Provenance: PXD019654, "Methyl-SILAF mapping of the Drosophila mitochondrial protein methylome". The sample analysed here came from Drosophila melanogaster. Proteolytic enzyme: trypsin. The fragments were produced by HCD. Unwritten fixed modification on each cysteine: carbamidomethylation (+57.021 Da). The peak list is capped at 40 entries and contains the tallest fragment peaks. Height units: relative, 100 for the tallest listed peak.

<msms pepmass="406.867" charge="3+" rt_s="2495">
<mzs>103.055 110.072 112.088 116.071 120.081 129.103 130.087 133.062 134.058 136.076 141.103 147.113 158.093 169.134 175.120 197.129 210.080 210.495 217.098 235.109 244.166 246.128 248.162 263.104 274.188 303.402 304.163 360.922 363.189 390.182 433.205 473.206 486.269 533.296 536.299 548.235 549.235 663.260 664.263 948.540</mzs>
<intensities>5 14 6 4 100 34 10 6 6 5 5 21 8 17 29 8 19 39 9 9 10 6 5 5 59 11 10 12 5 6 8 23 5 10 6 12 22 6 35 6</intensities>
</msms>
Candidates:
  RMCREPDVR: 0.90
Formula: C47H83N19O15S2
Calculated monoisotopic mass: 1217.5757 Da
Intensity explained: 21%
Bond coverage: 3 of 8
Measured neutral mass: 1217.579 Da
Residues the ladder does not order: R1-E5, P6-D7
Fragment assignments: y2 at 274.188 | y1 at 175.120 | b7^2 at 473.206 | y1-NH3 at 158.093 | R-NH3 immonium at 112.088 | y4 at 486.269